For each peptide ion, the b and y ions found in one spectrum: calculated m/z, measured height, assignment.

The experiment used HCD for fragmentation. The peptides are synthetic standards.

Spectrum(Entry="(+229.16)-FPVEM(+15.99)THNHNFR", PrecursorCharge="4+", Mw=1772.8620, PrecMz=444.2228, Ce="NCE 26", ms2=[(377.239, 999, "b1"), (601.262, 400, "y9++"), (573.360, 220, "b3"), (536.741, 200, "y8++"), (463.223, 130, "y7++"), (412.699, 100, "y6++"), (687.332, 90, "y5"), (436.230, 60, "y3"), (650.796, 50, "y10++"), (702.402, 50, "b4"), (474.291, 40, "b2"), (175.119, 30, "y1"), (322.187, 30, "y2"), (824.391, 30, "y6"), (344.170, 20, "y5++"), (358.163, 20, "y8+++"), (401.177, 20, "y9+++"), (925.439, 20, "y7"), (466.551, 10, "y11+++")])

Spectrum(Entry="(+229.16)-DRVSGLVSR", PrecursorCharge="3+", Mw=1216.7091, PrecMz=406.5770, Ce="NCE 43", ms2=[(175.119, 999, "y1"), (361.219, 609, "y3"), (372.714, 559, "b5++"), (618.357, 490, "y6"), (262.151, 440, "y2"), (531.325, 440, "y5"), (345.197, 410, "b1"), (251.153, 400, "b2++"), (429.256, 360, "b6++"), (437.267, 240, "y8++"), (344.203, 190, "b4++"), (474.303, 160, "y4"), (717.425, 160, "y7"), (359.216, 110, "y7++"), (744.420, 80, "b5"), (522.306, 70, "b8++"), (478.790, 60, "b7++"), (857.504, 60, "b6"), (237.655, 30, "y4++"), (300.687, 30, "b3++"), (501.298, 30, "b2"), (687.399, 20, "b4")])

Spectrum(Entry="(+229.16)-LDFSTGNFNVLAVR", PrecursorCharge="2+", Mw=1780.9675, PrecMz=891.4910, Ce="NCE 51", ms2=[(458.281, 999, "b2"), (175.119, 549, "y1"), (343.254, 270, "b1"), (964.494, 270, "b7"), (605.350, 250, "b3"), (692.382, 220, "b4"), (850.451, 160, "b6"), (793.429, 90, "b5"), (274.187, 70, "y2"), (345.224, 60, "y3"), (557.377, 30, "y5"), (671.420, 20, "y6"), (989.553, 20, "y9"), (1111.562, 20, "b8"), (818.488, 10, "y7"), (1225.605, 10, "b9"), (1324.701, 10, "y12")])

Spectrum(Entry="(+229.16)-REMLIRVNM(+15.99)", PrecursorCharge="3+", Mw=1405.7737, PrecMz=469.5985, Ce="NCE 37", ms2=[(380.223, 999, "b4++"), (436.765, 768, "b5++"), (258.161, 577, "b2++"), (193.639, 461, "b1++"), (564.350, 346, "b7++"), (621.371, 307, "b8++"), (166.053, 269, "y1"), (759.438, 269, "b4"), (323.681, 230, "b3++"), (514.815, 230, "b6++"), (648.350, 192, "y5"), (872.523, 192, "b5"), (515.314, 154, "b2"), (646.354, 115, "b3"), (280.096, 77, "y2"), (386.271, 77, "b1"), (535.266, 77, "y4"), (761.434, 77, "y6")])

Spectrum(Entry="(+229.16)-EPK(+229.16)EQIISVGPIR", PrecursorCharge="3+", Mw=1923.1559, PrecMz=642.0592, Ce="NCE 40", ms2=[(783.482, 999, "y12++"), (556.327, 679, "y10++"), (359.213, 649, "b1"), (535.816, 629, "b5++"), (175.119, 559, "y1"), (692.416, 410, "b8++"), (592.358, 400, "b6++"), (770.461, 330, "b10++"), (628.378, 310, "y6"), (648.900, 300, "b7++"), (741.462, 290, "y7"), (471.787, 260, "b4++"), (982.604, 200, "y9"), (1111.647, 200, "y10"), (854.546, 180, "y8"), (442.277, 150, "y4"), (875.529, 130, "b12++"), (541.346, 80, "y5"), (385.256, 60, "y3"), (271.176, 50, "y5++"), (734.956, 50, "y11++"), (741.950, 50, "b9++"), (407.265, 40, "b3++"), (1070.625, 40, "b5"), (1183.709, 30, "b6"), (1539.915, 30, "b10"), (288.203, 20, "y2"), (456.266, 20, "b2")])

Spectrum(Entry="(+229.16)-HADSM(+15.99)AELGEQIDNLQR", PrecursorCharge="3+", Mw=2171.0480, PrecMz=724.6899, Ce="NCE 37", ms2=[(394.184, 999, "b5++"), (530.305, 636, "y4"), (1072.538, 636, "y9"), (320.666, 525, "b4++"), (429.702, 525, "b6++"), (645.331, 504, "y5"), (553.293, 444, "b3"), (175.119, 424, "y1"), (758.416, 363, "y6"), (640.325, 353, "b4"), (494.224, 333, "b7++"), (886.474, 313, "y7"), (987.440, 242, "b7"), (1185.622, 222, "y10"), (367.229, 202, "b1"), (277.150, 192, "b3++"), (787.361, 192, "b5"), (858.398, 151, "b6"), (303.178, 141, "y2"), (1015.517, 131, "y8"), (438.266, 121, "b2"), (416.262, 101, "y3"), (550.766, 50, "b8++"), (579.277, 40, "b9++"), (1314.665, 40, "y11"), (1100.524, 30, "b8"), (1157.546, 20, "b9"), (219.637, 10, "b2++"), (643.798, 10, "b10++")])

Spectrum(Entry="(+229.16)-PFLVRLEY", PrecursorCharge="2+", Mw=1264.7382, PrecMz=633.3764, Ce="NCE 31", ms2=[(542.839, 999, "b7++"), (587.375, 679, "b3"), (421.776, 579, "b5++"), (686.444, 310, "b4"), (474.291, 280, "b2"), (182.081, 210, "y1"), (792.461, 200, "y6"), (478.318, 180, "b6++"), (679.377, 130, "y5"), (580.309, 110, "y4")])

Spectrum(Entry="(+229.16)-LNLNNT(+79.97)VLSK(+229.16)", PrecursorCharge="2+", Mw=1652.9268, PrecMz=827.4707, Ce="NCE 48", ms2=[(457.297, 999, "b2"), (343.254, 829, "b1"), (463.308, 430, "y2"), (376.276, 410, "y1"), (576.392, 240, "y3"), (570.381, 200, "b3"), (684.424, 150, "b4"), (798.467, 150, "b5"), (675.460, 90, "y4")])

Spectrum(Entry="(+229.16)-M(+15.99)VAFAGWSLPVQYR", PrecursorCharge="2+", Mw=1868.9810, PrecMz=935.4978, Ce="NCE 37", ms2=[(175.119, 999, "y1"), (1394.722, 895, "y12"), (1176.616, 848, "y10"), (1105.579, 790, "y9"), (1323.684, 709, "y11"), (662.362, 697, "y5"), (1493.790, 627, "y13"), (862.478, 441, "y7"), (775.446, 302, "y6"), (694.380, 244, "b4"), (476.274, 232, "b2"), (547.311, 232, "b3"), (1048.557, 197, "y8"), (338.182, 163, "y2"), (822.438, 151, "b6"), (466.241, 128, "y3"), (565.309, 128, "y4"), (765.417, 93, "b5"), (1095.549, 93, "b8"), (1208.634, 81, "b9")])